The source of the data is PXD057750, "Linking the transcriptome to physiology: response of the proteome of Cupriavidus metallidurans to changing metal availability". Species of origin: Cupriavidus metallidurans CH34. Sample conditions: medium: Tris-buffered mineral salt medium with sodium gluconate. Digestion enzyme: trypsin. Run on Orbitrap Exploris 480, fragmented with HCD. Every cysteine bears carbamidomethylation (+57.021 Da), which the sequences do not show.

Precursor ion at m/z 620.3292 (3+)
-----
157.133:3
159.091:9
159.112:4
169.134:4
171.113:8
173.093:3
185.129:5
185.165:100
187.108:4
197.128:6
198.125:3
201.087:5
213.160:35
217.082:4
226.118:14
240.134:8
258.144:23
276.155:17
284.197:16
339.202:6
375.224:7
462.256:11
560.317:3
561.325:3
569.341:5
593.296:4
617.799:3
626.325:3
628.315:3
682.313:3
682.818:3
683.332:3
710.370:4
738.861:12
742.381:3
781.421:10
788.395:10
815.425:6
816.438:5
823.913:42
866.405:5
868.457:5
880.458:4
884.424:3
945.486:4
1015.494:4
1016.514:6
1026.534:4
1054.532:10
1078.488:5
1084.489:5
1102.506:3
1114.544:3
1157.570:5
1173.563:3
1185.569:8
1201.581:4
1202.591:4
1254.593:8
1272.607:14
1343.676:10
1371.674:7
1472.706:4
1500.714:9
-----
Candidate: VIAVLERPDSWMSVEK
Assignment confidence: 0.99
Modified residues: none
Theoretical neutral mass: 1857.9659 Da
Precursor mass error: -0.1 ppm
Intensity explained: 60%
Backbone bonds with an ion: 12 of 15
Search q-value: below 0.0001
Residues whose order the peaks leave open: P8-D9, S10-W11, E15-K16
Identified fragments:
m/z 276.155: y2
m/z 375.224: y3
m/z 462.256: y4
m/z 593.296: y5
m/z 866.405: y7
m/z 1078.488: y9
m/z 617.799: y10 2+
m/z 682.313: y11 2+
m/z 738.861: y12 2+
m/z 788.395: y13 2+
m/z 823.913: y14 2+
m/z 880.458: y15 2+
m/z 213.160: b2
m/z 284.197: b3
m/z 258.144: y2-H2O
m/z 185.165: a2
m/z 157.133: int IA-CO
m/z 159.112: int SV-CO
m/z 171.113: int AV
m/z 185.129: int IA
m/z 187.108: int SV
m/z 159.091: W immonium
m/z 682.818: y11 2+ isotope